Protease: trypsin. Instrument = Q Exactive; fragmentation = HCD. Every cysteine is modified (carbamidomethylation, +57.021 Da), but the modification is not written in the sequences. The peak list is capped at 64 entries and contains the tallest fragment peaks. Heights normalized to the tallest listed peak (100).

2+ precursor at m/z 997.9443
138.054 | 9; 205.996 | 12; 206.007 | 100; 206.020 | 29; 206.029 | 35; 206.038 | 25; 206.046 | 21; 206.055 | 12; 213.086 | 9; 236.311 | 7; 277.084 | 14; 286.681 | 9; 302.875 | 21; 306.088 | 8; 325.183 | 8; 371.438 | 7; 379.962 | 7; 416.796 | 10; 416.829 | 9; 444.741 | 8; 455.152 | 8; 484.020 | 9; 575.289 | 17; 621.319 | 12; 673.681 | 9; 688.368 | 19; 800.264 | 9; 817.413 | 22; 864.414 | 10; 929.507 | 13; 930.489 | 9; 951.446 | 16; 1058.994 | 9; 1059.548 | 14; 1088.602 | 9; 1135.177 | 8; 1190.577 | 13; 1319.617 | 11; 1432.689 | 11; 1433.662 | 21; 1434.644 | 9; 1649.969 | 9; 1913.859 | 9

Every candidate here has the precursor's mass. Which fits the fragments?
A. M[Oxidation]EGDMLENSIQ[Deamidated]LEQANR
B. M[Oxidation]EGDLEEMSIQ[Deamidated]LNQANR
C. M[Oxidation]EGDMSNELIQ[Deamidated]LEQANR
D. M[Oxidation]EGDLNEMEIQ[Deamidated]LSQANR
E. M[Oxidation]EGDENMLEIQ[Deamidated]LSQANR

The peptide is M[Oxidation]EGDLNEMEIQ[Deamidated]LSQANR (D).

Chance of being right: 99%
Annotated peaks:
b2-CH4SO: 213.086
b2: 277.084
y5: 575.289
y6: 688.368
y7: 817.413
y8: 930.489
y9: 1059.548
y10: 1190.577
y11: 1319.617
y12: 1433.662